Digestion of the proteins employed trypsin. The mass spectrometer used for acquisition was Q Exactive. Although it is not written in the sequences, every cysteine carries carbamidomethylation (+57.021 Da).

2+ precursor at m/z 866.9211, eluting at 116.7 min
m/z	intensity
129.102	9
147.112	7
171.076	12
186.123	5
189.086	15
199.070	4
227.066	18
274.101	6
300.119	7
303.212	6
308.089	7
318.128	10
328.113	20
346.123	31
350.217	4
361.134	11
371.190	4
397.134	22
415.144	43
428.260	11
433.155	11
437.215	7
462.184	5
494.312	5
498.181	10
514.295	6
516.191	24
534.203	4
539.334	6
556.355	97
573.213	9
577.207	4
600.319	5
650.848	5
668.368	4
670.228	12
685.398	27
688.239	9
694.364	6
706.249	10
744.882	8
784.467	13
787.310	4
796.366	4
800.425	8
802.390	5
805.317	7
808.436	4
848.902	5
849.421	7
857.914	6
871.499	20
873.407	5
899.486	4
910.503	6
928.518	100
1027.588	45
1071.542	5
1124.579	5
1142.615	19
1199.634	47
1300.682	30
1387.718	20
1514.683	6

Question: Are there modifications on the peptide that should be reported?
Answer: Yes. On the peptide: acetylation on the N-terminus.

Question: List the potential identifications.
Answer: [Acetyl]-SDTSTGDVGSVEPGVRK, very high

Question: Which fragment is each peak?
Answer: 129.102 (y1-18) | 147.112 (y1) | 171.076 (internal-TS-18) | 189.086 (internal-TS) | 227.066 (b2-18) | 274.101 (internal-TGD) | 303.212 (y2) | 318.128 (a3) | 328.113 (b3-18) | 346.123 (b3) | 361.134 (internal-STGD) | 415.144 (b4-18) | 433.155 (b4) | 514.295 (y10^2+) | 516.191 (b5-18) | 534.203 (b5) | 539.334 (y5-17) | 556.355 (y5) | 573.213 (b6-18) | 600.319 (y12^2+) | 650.848 (y13^2+) | 668.368 (y6-17) | 685.398 (y6) | 688.239 (b7-18) | 694.364 (y14^2+) | 706.249 (b7) | 744.882 (y15^2+) | 784.467 (y7) | 787.310 (b8-18) | 802.390 (y16^2+) | 805.317 (b8) | 857.914 (parent-18^2+) | 871.499 (y8) | 910.503 (y9-18) | 928.518 (y9) | 1027.588 (y10) | 1142.615 (y11) | 1199.634 (y12) | 1300.682 (y13) | 1387.718 (y14)

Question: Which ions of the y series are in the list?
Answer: y1, y2, y5, y6, y7, y8, y9, y10, y11, y12, y13, y14, y15 and y16.

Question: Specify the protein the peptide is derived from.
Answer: Scaffold attachment factor B1 isoform X1 (safb, A0AC58IDS4), residues 35 to 51.

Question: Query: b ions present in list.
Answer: b3, b4, b5, b7 and b8.

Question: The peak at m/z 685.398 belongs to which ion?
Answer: Identity of m/z 685.398: y6 - the last 6 residues (EPGVRK), charge 1+.